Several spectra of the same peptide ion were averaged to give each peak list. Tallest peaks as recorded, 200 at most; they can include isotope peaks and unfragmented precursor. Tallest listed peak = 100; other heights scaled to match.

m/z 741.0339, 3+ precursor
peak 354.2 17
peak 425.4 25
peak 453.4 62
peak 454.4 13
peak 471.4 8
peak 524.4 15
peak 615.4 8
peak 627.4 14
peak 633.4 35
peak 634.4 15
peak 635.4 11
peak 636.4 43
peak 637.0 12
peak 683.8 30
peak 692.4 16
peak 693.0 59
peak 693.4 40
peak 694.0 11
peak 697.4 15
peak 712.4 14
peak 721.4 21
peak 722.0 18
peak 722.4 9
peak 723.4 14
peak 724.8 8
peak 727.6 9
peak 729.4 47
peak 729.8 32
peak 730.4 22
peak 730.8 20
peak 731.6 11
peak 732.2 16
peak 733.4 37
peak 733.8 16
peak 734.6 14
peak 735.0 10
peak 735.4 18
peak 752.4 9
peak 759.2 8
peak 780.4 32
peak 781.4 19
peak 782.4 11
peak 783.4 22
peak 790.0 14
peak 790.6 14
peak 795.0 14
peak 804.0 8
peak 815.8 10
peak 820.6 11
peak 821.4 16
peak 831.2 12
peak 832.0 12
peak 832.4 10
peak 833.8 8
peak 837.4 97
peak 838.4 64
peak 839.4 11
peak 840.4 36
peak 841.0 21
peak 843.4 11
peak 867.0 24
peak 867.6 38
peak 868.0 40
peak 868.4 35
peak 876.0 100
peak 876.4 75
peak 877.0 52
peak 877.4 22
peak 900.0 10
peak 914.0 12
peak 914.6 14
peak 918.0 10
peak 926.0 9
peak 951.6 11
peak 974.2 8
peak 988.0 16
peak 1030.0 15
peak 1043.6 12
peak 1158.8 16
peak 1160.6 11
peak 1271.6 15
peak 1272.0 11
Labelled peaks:
354.2,b3-H2O
471.4,b4
524.4,b5-H2O
633.4,y5
634.4,y5 13C
636.4,b12 2+
693.0,b13 2+
721.4,b14 2+
735.4,prec-H2O 3+
780.4,y6
781.4,y6 13C
790.0,y14 2+
795.0,b15 2+
837.4,y7
838.4,y7 13C
840.4,y15 2+
876.0,y16 2+
1043.6,b10
1271.6,b12
Leading candidate: EELVATDTAIDILGFNNEEK
Probability correct: 0.99
Also possible: n/a
Molecular formula: C96H153N23O37; Order not fixed by the main ion series: E1-V4, D7-I10, D11-I12, N16-K20

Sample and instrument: Source species: Danio rerio. Fragmentation type: CID. MS2 resolution: low (0.5 m/z tolerance).